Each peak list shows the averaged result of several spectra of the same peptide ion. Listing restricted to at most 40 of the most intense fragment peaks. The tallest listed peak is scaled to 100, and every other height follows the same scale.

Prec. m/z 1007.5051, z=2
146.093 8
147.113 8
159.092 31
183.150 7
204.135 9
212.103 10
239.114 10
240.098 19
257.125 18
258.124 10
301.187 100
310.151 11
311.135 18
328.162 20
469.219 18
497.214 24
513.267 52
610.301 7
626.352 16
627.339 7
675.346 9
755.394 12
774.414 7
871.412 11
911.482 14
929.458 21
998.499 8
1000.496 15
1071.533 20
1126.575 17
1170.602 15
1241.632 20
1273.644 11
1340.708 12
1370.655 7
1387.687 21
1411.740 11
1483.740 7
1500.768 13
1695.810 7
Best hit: QQAWLNFSQGVELPDPGK
Reliability: very strong, 99%
PTMs: none; Molecular formula: C91H136N24O28; Matched intensity: 73%; Residues whose order the peaks leave open: S8-Q9, G10-V11, P14-D15
Assignments:
y1 147.11
immonium W 159.09
y2 204.14
b2-H2O 239.11
b2-NH3 240.10
b2 257.13
int. AW 258.12
y3 301.19
b3-H2O 310.15
b3-NH3 311.14
b3 328.16
b4-NH3 497.21
y5 513.27
b5-NH3 610.30
y6 626.35
y7 755.39
b7-NH3 871.41
y9 911.48
precursor-H2O++ 998.50
y11 1126.58
y12 1273.64
b12-H2O 1370.66
y13 1387.69
b13-H2O 1483.74
y14 1500.77
b15-H2O 1695.81

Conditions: Organism of origin: Escherichia coli. Fragmentation used: HCD.